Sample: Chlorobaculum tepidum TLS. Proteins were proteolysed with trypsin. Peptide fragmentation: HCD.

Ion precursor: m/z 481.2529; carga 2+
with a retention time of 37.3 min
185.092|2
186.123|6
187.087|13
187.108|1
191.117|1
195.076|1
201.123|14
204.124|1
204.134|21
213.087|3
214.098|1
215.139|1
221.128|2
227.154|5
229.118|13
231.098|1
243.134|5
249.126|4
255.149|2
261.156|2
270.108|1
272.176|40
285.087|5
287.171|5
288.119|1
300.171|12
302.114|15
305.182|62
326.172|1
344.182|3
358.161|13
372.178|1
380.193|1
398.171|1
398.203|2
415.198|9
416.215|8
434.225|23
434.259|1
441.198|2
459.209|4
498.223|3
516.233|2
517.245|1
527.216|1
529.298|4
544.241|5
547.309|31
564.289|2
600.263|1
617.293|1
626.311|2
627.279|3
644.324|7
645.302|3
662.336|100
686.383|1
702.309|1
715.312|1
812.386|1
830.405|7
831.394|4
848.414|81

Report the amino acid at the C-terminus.
It is lysine (K).

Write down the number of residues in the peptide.
It has 8 residues.

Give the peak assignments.
204.134 (y2+), 305.182 (y3+), 434.225 (y4+), 547.309 (y5+), 662.336 (y6+), 848.414 (y7+), 300.171 (b2+), 415.198 (b3+), 186.123 (y2-H2O+), 187.108 (y2-NH3+), 287.171 (y3-H2O+), 416.215 (y4-H2O+), 529.298 (y5-H2O+), 644.324 (y6-H2O+), 830.405 (y7-H2O+), 831.394 (y7-NH3+), 272.176 (a2+), 201.123 (int DL-CO), 213.087 (int ET-H2O), 215.139 (int LE-CO), 229.118 (int DL), 231.098 (int ET), 243.134 (int LE), 270.108 (int ETG-H2O), 288.119 (int ETG), 302.114 (int WD), 326.172 (int LET-H2O), 344.182 (int LET), 358.161 (int DLE), 459.209 (int DLET), 544.241 (int WDLE)

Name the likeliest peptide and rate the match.
IWDLETGK
Confidence: 0.99

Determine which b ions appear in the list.
b2 and b3.

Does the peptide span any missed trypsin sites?
Missed cleavages: none.

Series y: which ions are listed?
y2, y3, y4, y5, y6 and y7.

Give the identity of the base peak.
m/z 662.336 is identified as y6+, representing the last 6 residues (DLETGK), charge 1+.